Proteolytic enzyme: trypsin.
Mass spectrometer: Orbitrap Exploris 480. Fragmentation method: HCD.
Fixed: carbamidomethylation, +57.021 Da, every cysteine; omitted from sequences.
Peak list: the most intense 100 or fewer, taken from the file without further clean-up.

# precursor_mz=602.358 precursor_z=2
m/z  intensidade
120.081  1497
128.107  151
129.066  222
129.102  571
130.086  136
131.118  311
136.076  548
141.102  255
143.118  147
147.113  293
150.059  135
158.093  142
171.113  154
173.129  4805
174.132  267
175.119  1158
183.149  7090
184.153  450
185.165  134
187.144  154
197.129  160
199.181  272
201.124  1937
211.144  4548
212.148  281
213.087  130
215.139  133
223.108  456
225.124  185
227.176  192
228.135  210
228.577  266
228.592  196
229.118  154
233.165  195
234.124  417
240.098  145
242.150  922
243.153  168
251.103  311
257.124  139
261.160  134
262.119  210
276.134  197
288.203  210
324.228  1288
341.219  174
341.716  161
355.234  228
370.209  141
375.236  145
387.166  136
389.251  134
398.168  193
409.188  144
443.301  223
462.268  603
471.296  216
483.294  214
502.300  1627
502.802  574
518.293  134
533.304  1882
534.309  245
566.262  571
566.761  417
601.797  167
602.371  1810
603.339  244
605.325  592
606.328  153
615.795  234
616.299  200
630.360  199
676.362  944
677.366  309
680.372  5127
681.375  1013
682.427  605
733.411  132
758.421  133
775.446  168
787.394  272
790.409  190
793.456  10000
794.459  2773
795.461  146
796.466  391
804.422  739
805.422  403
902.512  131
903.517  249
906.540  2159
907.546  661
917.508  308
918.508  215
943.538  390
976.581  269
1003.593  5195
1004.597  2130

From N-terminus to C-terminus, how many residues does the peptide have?
Number of residues: 11.

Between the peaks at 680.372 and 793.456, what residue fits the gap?
A gap of 113.084 fits leucine or isoleucine (L/I), residue mass 113.084.

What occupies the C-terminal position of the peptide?
That is arginine (R).

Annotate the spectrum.
793.456  y7+
183.149  PI-CO internal
1003.593  y9+
680.372  y6+
173.129  a2+
211.144  PI internal
794.459  y7+ iso1
906.540  y8+
1004.597  y9+ iso1
201.124  b2+
533.304  y5+
502.300  y9++
120.081  imm F
324.228  PIL internal
175.119  y1+
681.375  y6+ iso1
907.546  y8+ iso1
462.268  y4+
502.802  y9++ iso1
184.153  PI-CO internal iso1
212.148  PI internal iso1
199.181  IL-CO internal
174.132  a2+ iso1
534.309  y5+ iso1
471.296  PILF internal
233.165  LF-CO internal
227.176  IL internal
775.446  y7-H2O+
197.129  VP internal
795.461  y7+ iso2
375.236  y3+
158.093  y1-NH3+
261.160  LF internal

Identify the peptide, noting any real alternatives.
TVPILFASTVR
Conf.: near certain

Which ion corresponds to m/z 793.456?
Peak at m/z 793.456, assigned y7+: the last 7 residues (LFASTVR), charge 1+.

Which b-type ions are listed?
b2.

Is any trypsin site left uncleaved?
No missed cleavages.